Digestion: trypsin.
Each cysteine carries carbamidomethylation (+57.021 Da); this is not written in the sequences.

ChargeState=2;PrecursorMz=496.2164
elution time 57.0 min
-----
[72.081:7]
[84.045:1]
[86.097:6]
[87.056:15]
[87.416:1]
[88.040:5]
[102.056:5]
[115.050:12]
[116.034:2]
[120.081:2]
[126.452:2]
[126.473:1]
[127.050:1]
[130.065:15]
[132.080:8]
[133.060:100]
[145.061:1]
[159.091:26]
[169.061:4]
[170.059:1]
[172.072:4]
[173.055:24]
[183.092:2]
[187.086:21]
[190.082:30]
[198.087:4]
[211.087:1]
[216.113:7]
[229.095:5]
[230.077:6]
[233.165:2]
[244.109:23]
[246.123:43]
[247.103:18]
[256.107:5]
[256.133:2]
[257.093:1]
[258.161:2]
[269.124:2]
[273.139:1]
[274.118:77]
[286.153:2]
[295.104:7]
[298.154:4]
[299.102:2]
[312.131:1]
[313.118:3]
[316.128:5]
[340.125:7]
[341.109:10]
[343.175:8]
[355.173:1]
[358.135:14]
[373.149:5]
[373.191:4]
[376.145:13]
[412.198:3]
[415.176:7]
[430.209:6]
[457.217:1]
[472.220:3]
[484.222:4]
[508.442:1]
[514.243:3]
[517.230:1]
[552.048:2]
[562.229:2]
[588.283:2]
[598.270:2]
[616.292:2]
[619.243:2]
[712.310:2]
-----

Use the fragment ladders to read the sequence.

The precursor ion (m/z 496.2164, charge 2+) has a neutral mass of 990.418 Da.

y series from the C-terminal end, starting value H2O + H+ (19.018):
y1 133.060: +114.042 = N
y2 190.082: +57.022 = G
y3 247.103: +57.021 = G
y4 376.145: +129.042 = E
y5 562.229: +186.084 = W
y6 619.243: +57.014 = G
From the last y ion up to MH+: 372.18 = a gap, not read here

b series, N-terminal residue first, counted from a proton (1.007):
b2 274.118: +273.111 = a gap that could be C(+57.02) + L/I, or S + W
b3 373.191: +99.073 = V
b4 430.209: +57.018 = G
b5 616.292: +186.083 = W

Reading, N- to C-terminus: [273.111 Da]VGWEGGN (unresolved stretches are given as masses).

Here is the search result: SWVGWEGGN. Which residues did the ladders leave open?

- SW: calculated 273.111, observed 273.111
The peptide's calculated mass is 990.420 Da.

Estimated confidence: confident
Assigned peaks: 133.060 y1 | 274.118 b2 | 246.123 a2 | 190.082 y2 | 159.091 immonium W | 173.055 y2-NH3 | 244.109 internal GW | 247.103 y3 | 87.056 immonium N | 358.135 y4-H2O | 376.145 y4 | 115.050 y1-H2O | 343.175 internal WVG | 216.113 internal GW-CO | 72.081 immonium V | 430.209 b4 | 230.077 y3-NH3 | 316.128 internal WE | 229.095 y3-H2O | 256.107 b2-H2O | 102.056 immonium E | 373.149 internal GWE | 373.191 b3 | 172.072 y2-H2O | 472.220 internal VGWE | 412.198 b4-H2O | 598.270 b5-H2O | 619.243 y6 | 286.153 internal WV | 258.161 internal WV-CO | 562.229 y5 | 116.034 y1-NH3 | 616.292 b5 | 355.173 b3-H2O | 84.045 immonium E-H2O